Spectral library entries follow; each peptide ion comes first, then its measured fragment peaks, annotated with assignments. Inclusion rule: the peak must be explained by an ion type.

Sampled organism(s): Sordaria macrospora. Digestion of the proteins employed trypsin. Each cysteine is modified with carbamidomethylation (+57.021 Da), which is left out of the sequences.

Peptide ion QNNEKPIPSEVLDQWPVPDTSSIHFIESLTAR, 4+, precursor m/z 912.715
<peaks>
    296.123, 2 = PSE-H2O internal
    314.134, 5 = PSE internal
    383.208, 2 = WPV internal
    413.201, 3 = PSEV internal
    469.167, 1 = b4-NH3+
    486.192, 1 = b4+
    526.287, 2 = PSEVL internal
    547.323, 3 = y5+
    641.314, 5 = PSEVLD internal
    676.364, 4 = y6+
    787.898, 1 = b14-H2O++
    788.389, 1 = b14-NH3++
    789.443, 4 = y7+
    806.416, 2 = b7-H2O+
    807.401, 9 = b7-NH3+
    824.425, 6 = b7+
    1073.567, 18 = y9+
    1120.523, 3 = b10-NH3+
    1137.549, 5 = b10+
    1186.656, 2 = y10+
    1218.608, 3 = b11-H2O+
    1219.588, 2 = b11-NH3+
    1220.601, 2 = b11-NH3+ iso1
    1236.613, 10 = b11+
    1273.686, 3 = y11+
    1349.705, 2 = b12+
    1360.718, 5 = y12+
    1446.717, 3 = b13-H2O+
    1447.708, 3 = b13-NH3+
    1461.767, 10 = y13+
    1464.731, 7 = b13+
    1576.795, 3 = y14+
    1592.794, 6 = b14+
    1673.846, 100 = y15+
    1761.836, 5 = b15-NH3+
    1772.914, 6 = y16+
    1778.869, 3 = b15+
    1851.969, 2 = y17-H2O+
    2056.049, 22 = y18+
    2167.076, 3 = y19-NH3+
    2299.135, 3 = y20+
</peaks>
Match confidence: 0.99

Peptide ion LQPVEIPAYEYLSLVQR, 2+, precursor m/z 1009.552
<peaks>
    169.134, 8 = PV-CO internal
    175.120, 2 = y1+
    197.129, 9 = PV internal
    225.123, 3 = b2-NH3+
    242.149, 7 = b2+
    326.171, 28 = PVE internal
    402.248, 1 = y3+
    439.255, 13 = PVEI internal
    567.315, 2 = b5+
    602.365, 2 = y5+
    669.863, 2 = y11++
    680.398, 3 = b6+
    878.525, 3 = y7+
    1007.549, 4 = y8+
    1170.622, 5 = y9+
    1241.653, 4 = y10+
    1338.708, 100 = y11+
    1451.795, 9 = y12+
    1580.840, 11 = y13+
    1679.901, 2 = y14+
    1776.950, 22 = y15+
</peaks>
Match confidence: 0.99